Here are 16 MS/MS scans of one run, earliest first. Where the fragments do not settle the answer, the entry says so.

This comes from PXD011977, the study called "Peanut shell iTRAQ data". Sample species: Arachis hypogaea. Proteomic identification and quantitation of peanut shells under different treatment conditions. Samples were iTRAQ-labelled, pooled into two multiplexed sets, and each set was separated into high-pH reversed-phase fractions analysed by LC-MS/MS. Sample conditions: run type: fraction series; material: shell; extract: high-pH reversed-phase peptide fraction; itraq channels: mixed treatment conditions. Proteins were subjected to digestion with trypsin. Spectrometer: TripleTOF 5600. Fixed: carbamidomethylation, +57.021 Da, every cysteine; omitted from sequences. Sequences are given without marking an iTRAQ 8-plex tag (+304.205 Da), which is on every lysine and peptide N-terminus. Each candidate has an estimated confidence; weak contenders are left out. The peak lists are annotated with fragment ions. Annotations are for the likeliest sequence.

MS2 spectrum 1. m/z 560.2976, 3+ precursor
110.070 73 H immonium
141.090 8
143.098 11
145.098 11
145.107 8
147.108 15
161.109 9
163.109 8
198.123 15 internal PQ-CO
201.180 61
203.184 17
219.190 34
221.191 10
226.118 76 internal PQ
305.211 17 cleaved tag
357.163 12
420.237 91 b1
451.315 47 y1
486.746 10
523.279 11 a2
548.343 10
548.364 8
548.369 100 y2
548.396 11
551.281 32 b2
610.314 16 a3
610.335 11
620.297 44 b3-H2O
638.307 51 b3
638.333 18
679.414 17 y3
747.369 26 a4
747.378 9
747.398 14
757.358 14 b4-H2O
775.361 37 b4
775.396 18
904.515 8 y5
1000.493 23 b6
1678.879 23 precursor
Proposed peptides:
1) DMSHPQMPK	99%
Formula: C58[13C]14H119N19[15N]2O20S2
Theoretical neutral mass: 1677.8792 Da
Share of listed intensity explained: 70%
Order not shown by the fragments: P5-Q6

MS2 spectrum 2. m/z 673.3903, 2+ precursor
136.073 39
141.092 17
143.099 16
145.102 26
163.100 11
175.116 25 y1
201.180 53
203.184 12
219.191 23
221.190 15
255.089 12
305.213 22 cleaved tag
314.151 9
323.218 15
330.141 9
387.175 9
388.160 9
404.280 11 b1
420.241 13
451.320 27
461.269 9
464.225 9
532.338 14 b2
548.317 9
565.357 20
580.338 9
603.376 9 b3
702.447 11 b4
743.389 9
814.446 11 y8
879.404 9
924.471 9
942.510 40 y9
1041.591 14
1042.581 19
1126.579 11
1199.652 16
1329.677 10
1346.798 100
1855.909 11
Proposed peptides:
1) VQAVAVSPDR	98%
Formula: C51[13C]7H100N17[15N]O18
Theoretical neutral mass: 1344.7668 Da
Share of listed intensity explained: 20%
Order not shown by the fragments: A5-D9

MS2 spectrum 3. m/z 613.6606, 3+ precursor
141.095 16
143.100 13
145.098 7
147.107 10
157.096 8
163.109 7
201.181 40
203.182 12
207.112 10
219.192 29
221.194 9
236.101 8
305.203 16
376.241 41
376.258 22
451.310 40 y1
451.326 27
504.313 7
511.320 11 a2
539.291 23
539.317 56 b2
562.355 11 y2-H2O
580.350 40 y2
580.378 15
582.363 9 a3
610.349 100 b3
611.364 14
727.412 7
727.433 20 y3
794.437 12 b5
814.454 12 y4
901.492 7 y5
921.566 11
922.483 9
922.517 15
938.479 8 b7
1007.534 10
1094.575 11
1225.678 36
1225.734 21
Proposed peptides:
1) AYAPSSGSSFEK	99%
Formula: C68[13C]14H127N19[15N]2O26
Theoretical neutral mass: 1837.9672 Da
Share of listed intensity explained: 42%
Order not shown by the fragments: A1-Y2, P4-S5, S6-G7

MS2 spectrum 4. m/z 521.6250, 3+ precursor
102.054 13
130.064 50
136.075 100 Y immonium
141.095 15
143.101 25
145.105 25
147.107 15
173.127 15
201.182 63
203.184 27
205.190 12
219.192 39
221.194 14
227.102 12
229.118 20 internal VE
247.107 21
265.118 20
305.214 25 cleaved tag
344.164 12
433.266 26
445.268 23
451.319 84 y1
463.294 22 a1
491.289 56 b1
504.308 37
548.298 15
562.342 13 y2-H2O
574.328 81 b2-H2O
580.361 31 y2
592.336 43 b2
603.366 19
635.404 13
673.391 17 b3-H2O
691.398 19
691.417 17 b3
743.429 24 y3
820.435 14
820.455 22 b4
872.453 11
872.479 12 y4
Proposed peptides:
1) WTVEYEK	99%
Formula: C59[13C]14H111N15[15N]2O20
Theoretical neutral mass: 1561.8602 Da
Share of listed intensity explained: 50%
Order not shown by the fragments: none

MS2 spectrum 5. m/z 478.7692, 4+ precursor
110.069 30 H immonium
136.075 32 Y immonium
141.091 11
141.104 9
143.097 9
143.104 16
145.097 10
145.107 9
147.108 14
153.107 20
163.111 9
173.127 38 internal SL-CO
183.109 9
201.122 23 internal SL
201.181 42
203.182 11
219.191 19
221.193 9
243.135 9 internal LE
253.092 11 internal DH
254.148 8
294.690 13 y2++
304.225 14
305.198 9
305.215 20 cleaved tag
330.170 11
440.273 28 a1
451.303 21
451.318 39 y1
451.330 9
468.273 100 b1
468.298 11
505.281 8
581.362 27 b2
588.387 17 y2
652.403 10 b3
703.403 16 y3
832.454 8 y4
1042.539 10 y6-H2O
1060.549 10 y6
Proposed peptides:
1) YLASLEVEDHK	99%
Formula: C72[13C]14H138N20[15N]2O26
Theoretical neutral mass: 1911.0563 Da
Share of listed intensity explained: 61%
Protein match: Uncharacterized protein (Ahy_A01g000080, A0A445EJD7)
Position in protein: 103-113
Order not shown by the fragments: S4-L5, E6-V7

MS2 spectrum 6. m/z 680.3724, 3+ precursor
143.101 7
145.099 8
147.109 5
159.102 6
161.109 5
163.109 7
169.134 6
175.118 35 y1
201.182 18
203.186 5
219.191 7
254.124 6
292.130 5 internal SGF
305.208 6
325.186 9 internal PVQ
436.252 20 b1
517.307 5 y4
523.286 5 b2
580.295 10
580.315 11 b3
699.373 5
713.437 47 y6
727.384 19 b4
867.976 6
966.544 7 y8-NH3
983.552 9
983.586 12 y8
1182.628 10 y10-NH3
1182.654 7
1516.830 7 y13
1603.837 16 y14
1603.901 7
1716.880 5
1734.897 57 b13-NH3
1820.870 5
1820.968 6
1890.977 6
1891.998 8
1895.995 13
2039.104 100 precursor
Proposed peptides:
1) MSGFLSENRPVQTLR	99%
Formula: C81[13C]7H147N26[15N]O26S
Theoretical neutral mass: 2038.0936 Da
Share of listed intensity explained: 68%
Order not shown by the fragments: L5-E7, N8-R9, P10-V11, Q12-L14

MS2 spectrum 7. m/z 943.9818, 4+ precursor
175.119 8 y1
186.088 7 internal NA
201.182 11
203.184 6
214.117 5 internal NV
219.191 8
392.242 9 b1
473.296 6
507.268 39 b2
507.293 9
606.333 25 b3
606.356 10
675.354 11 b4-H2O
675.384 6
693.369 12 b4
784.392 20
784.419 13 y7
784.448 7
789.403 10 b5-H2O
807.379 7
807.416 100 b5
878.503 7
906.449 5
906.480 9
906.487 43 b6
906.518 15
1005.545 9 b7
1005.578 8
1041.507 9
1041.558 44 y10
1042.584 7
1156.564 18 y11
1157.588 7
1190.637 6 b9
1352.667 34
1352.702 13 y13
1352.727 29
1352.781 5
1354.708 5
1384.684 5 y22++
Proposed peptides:
1) SDVSNVVNADEFEYKDPVDGSISSHQGIR	90%
Formula: C148[13C]14H254N44[15N]2O57
Theoretical neutral mass: 3771.8801 Da
Share of listed intensity explained: 62%
Protein match: phosphoglucomutase (alpha-D-glucose-1,6-bisphosphate-dependent) (Ahy_A05g022320, A0A444Z2W0)
Position in protein: 483-511
Order not shown by the fragments: N8-A9, D10-D16, P17-V18, G20-I22, S23-I28

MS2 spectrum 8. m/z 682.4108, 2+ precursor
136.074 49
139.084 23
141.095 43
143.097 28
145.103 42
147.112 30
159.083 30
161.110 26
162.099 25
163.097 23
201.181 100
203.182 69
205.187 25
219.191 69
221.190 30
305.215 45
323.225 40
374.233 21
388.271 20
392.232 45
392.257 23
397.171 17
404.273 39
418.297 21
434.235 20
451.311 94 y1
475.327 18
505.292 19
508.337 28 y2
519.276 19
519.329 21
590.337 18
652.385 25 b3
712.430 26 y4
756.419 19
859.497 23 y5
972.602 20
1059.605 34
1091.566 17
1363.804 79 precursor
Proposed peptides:
1) SLFGFGK	80%
2) SIFGFGK	5%
The sequence fits with Ile and with Leu.

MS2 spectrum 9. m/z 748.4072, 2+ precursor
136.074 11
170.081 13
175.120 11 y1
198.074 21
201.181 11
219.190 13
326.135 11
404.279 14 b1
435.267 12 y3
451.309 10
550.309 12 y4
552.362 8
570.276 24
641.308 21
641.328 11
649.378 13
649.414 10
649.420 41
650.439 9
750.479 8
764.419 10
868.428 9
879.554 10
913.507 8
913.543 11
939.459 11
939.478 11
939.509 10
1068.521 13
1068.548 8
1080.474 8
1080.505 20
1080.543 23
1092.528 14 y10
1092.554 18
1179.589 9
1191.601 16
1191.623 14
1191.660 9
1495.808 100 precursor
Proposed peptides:
1) VGVEGAEDFLR	90%
Formula: C59[13C]7H106N17[15N]O21
Theoretical neutral mass: 1494.7985 Da
Share of listed intensity explained: 26%
Protein match: DSBA-like thioredoxin domain-containing protein (Ahy_A04g017460, A0A445DB42)
Position in protein: 155-165
Order not shown by the fragments: G2-E7, F9-L10

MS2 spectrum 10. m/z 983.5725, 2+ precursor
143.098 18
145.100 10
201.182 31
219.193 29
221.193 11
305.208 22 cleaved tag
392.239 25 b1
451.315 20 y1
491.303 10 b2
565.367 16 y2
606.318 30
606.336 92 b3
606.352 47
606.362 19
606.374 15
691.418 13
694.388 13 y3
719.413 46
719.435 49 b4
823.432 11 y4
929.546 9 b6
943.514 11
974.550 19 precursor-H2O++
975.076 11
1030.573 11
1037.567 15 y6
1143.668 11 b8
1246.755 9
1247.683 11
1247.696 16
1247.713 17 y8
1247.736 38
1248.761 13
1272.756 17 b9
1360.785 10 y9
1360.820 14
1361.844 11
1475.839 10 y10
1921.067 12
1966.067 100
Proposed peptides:
1) SVDLPLTLEENK	99%
Formula: C73[13C]14H148N20[15N]2O28
Theoretical neutral mass: 1965.1244 Da
Share of listed intensity explained: 41%
Order not shown by the fragments: P5-L6, T7-L8

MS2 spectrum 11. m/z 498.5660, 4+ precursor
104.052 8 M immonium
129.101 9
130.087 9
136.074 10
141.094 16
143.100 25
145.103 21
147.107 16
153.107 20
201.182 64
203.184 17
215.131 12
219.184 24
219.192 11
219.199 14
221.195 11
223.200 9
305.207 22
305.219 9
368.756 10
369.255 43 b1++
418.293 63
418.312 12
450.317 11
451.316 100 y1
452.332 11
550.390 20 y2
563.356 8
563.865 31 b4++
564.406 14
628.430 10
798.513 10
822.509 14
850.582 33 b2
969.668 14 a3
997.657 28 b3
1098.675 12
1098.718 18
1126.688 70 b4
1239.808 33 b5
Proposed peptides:
1) KLFEIMAVK	99%
Formula: C72[13C]21H159N20[15N]3O21S
Theoretical neutral mass: 1990.2417 Da
Share of listed intensity explained: 43%
Order not shown by the fragments: M6-A7

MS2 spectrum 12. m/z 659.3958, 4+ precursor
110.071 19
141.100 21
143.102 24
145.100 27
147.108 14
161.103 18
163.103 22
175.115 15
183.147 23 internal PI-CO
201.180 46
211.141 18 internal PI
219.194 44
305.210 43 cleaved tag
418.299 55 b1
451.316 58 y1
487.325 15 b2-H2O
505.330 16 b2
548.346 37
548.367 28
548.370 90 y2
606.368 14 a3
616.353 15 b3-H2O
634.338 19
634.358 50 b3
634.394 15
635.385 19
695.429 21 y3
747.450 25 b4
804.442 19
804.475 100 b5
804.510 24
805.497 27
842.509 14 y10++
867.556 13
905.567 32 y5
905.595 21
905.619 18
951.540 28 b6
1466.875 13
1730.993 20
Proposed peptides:
1) LSELGFATSSKPIFPK	99%
Formula: C102[13C]21H200N27[15N]3O32
Theoretical neutral mass: 2633.5561 Da
Share of listed intensity explained: 54%
Protein match: L-ascorbate peroxidase (Ahy_A03g016422, A0A445A8F3)
Position in protein: 240-255
Order not shown by the fragments: A7-K11, P12-I13

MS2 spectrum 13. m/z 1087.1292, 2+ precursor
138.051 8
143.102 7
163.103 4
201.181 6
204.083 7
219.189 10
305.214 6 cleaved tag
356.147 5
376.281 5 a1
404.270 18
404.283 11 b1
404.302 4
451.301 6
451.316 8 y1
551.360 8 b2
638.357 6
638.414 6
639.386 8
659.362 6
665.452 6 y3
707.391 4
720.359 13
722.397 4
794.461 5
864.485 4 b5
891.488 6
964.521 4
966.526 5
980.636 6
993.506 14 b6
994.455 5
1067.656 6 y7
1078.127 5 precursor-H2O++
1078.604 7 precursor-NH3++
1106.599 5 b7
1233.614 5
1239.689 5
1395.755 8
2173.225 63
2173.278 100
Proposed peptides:
1) VFSPEEISAMILTK	99%
Formula: C85[13C]14H165N21[15N]2O28S
Theoretical neutral mass: 2172.2326 Da
Share of listed intensity explained: 21%
Protein match: Luminal-binding protein (Ahy_B03g064597, A0A444ZZW8)
Position in protein: 145-158
Order not shown by the fragments: S3-E5, S8-I11, L12-T13

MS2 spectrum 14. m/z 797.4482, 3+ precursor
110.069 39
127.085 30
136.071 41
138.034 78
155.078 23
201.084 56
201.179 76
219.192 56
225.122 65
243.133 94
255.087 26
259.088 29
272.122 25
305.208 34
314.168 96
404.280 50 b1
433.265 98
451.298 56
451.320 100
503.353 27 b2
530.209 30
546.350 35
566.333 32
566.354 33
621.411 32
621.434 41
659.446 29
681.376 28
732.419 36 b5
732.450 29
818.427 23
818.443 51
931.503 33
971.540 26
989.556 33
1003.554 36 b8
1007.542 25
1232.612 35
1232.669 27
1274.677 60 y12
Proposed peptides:
1) VVGGDISAIPGLYDAIEGAIR	90%
Formula: C100[13C]7H176N27[15N]O33
Theoretical neutral mass: 2389.3160 Da
Share of listed intensity explained: 12%
Protein match: Synaptotagmin (Ahy_A01g001268, A0A445EMS9)
Position in protein: 218-238
Order not shown by the fragments: G3-D5, I6-A8, P10-R21

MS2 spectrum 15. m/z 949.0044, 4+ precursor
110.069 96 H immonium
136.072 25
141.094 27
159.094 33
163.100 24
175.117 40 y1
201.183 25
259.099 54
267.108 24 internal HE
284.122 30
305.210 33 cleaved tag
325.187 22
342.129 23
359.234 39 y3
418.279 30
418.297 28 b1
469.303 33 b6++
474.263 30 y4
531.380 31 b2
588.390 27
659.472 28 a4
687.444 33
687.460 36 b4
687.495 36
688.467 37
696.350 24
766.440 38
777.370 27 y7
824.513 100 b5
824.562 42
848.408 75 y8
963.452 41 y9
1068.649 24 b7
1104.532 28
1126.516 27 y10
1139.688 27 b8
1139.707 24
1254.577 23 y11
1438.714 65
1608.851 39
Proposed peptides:
1) ILGVHIMAPNAGELIHEAAIALQYDASSEDIAR	90%
Formula: C160[13C]7H270N45[15N]O52S
Theoretical neutral mass: 3791.9823 Da
Share of listed intensity explained: 53%
Order not shown by the fragments: G3-V4, P9-L22, S27-E29, I31-A32

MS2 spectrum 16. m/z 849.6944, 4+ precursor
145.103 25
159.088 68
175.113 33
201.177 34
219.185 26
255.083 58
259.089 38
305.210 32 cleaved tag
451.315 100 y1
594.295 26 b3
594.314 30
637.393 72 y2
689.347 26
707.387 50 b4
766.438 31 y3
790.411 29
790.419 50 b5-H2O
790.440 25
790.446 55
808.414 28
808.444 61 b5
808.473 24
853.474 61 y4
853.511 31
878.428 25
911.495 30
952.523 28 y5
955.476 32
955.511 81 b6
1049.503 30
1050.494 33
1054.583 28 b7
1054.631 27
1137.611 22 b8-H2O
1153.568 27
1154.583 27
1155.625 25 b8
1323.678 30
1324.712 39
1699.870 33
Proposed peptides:
1) SSDLTFVTTSNGPLTFVGEWVSEWK	90%
Formula: C142[13C]14H235N35[15N]2O47
Theoretical neutral mass: 3394.7546 Da
Share of listed intensity explained: 44%
Order not shown by the fragments: S1-D3, T9-W20